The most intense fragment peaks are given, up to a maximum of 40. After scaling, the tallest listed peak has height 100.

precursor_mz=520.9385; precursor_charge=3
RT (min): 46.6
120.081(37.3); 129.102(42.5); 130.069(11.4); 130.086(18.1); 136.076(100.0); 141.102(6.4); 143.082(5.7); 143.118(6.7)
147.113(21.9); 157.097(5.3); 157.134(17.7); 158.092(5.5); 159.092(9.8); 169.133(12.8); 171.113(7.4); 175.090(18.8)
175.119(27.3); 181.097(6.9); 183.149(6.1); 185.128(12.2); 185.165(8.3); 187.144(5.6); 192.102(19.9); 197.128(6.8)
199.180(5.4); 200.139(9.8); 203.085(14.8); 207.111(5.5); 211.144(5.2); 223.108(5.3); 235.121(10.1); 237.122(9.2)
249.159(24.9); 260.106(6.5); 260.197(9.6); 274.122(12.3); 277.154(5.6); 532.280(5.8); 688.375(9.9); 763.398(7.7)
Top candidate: MAAIMQNLGVGKGDR (0.90)
Modified residues: none; Mass error: +1.6 ppm; Backbone bonds with an ion: 5 of 14; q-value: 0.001; Measured neutral mass: 1559.794 Da
Peak identities: 158.092 [y1-17], 175.090 [a2], 175.119 [y1], 203.085 [b2], 274.122 [b3], 532.280 [y5], 688.375 [y7]

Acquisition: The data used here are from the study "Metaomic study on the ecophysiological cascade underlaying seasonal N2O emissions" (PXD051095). The sample: organism: wastewater treatment plant microbial community; extract: total protein, tryptic peptides. Protease: trypsin. MS2 spectra: HCD, acquired on Q Exactive Plus.